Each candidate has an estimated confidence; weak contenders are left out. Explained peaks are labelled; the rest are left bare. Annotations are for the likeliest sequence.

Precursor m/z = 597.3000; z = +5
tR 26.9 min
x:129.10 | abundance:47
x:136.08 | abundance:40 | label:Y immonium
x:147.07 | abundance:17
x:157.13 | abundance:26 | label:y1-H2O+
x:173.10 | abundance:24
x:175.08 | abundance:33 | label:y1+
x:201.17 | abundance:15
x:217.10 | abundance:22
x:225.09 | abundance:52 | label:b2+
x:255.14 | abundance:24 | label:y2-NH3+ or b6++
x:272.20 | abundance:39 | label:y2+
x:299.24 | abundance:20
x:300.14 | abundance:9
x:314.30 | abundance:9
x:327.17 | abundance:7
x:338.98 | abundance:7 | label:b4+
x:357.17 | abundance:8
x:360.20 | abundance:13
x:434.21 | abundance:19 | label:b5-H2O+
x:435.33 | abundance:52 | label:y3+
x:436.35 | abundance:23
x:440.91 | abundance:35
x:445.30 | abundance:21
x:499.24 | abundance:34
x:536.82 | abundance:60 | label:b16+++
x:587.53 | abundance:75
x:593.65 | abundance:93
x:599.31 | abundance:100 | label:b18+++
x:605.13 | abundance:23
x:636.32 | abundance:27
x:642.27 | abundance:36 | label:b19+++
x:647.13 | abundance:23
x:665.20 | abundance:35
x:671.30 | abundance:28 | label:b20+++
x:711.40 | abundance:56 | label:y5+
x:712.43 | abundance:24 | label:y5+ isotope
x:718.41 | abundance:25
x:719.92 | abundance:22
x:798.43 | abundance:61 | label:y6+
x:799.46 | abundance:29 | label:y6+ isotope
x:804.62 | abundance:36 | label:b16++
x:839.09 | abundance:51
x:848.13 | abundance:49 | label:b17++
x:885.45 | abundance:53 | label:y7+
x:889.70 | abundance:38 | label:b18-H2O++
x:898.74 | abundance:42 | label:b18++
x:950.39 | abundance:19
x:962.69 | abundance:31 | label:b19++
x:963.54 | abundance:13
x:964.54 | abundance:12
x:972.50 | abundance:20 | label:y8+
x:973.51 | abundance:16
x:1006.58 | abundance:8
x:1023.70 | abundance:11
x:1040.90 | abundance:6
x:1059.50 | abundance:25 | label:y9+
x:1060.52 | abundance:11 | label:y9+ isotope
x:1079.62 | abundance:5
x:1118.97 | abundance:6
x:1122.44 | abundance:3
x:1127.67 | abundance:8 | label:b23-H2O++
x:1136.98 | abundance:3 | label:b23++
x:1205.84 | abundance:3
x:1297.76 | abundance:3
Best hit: SHGGLGFSKPRPVAESSTQSSSSIYYPR
Estimated probability: 0.99
PTMs: none; Molecular formula: C130H200N38O43; Calculated monoisotopic mass: 2981.4631 Da; Error: +0.2 ppm; Explained intensity: 56%; Protein match: Paternally-expressed gene 3 protein (Peg3, Q3URU2); Residues: 676-703; Residues whose order the peaks leave open: S1-H2, L5-S16, I24-Y25

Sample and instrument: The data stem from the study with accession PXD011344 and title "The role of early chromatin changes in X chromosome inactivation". Sample from Mus musculus. The study examines the order of chromatin and transcription changes during X chromosome loss of activity, induced by doxycycline-driven Xist expression in female mouse embryonic stem cells. To find HDAC3 interaction partners, anti-FLAG immunoprecipitations from endogenously 3xFLAG-tagged HDAC3 cells were compared with untagged parental cells by label-free mass spectrometry, in five replicates each. Conditions of this sample: strain: TX1072 female embryonic stem cell line or derived clone; material: embryonic stem cell nuclear extract; extract: anti-FLAG immunoprecipitation, on-bead digest. Peptides were produced with trypsin as the protease. Acquired on Orbitrap Fusion with HCD. Fragments were measured at unit resolution, so match them within 0.5 m/z.